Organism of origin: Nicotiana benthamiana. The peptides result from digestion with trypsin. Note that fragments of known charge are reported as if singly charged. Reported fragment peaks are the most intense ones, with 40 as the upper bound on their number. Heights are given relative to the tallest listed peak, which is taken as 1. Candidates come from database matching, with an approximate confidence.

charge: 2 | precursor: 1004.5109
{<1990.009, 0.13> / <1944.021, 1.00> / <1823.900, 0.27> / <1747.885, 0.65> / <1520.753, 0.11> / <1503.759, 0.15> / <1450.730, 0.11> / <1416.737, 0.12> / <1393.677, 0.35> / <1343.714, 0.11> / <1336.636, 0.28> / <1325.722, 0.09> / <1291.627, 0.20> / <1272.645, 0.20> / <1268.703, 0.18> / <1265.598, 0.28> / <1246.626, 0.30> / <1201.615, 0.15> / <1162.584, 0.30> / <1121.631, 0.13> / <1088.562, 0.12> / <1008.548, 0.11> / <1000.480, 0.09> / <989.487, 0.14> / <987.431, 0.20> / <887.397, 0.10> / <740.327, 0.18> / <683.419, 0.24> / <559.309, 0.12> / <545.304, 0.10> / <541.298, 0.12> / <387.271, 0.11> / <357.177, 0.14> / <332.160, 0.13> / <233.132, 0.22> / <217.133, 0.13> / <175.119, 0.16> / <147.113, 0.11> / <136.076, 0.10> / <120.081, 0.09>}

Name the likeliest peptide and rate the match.
TTTALAIAHQLFGPEM[+15.9949]YK, almost certain

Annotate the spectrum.
120.081 = imm. F, 136.076 = imm. Y, 147.113 = y1, 357.177 = b4-H2O, 541.298 = b6-H2O, 559.309 = b6, 740.327 = y6, 887.397 = y7, 1000.480 = y8, 1008.548 = b10, 1121.631 = b11, 1265.598 = y10, 1268.703 = b12, 1272.645 = y11-CH4SO, 1325.722 = b13, 1336.636 = y11, 1520.753 = y13